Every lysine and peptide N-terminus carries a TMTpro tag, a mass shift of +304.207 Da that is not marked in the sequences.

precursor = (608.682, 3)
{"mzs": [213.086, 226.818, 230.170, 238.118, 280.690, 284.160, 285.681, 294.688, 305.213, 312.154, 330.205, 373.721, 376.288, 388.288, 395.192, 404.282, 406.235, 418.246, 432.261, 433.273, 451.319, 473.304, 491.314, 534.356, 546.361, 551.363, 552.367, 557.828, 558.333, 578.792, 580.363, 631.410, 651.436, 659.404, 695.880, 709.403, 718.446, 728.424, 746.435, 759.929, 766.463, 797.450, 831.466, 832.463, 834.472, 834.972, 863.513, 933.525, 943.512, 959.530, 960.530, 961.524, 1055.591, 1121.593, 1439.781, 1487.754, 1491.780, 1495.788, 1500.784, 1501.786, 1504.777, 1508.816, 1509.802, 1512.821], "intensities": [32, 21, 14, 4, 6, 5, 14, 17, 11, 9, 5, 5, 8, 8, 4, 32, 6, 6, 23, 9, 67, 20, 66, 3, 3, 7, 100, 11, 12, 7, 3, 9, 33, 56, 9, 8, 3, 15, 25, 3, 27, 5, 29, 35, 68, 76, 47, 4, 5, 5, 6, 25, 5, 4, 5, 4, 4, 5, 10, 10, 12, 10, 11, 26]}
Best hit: VSPASTNPDVTK
Est. probability: 99%
Modifications: only the fixed ones; Calculated mass: 1823.0286 Da; Explained intensity: 55%; Bond coverage: 9 of 11; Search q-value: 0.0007; From protein: Branched-chain amino acid ABC transporter, amino acid-binding protein (Bd3385, Q6MHZ9)
Annotated peaks: PD internal 213.086, whole tag 305.213, PDV internal 312.154, a1 376.288, b1 404.282, y5^2 432.261, y1 451.319, b2-H2O 473.304, b2 491.314, y2-H2O 534.356, y2 552.367, a4 631.410, y3 651.436, b4 659.404, b5-H2O 728.424, b5 746.435, y4 766.463, y5 863.513, a7 933.525, b7-H2O 943.512, y6-NH3 960.530, b7 961.524

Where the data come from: Cleavage enzyme: trypsin. Spectra were acquired on Orbitrap Fusion Lumos.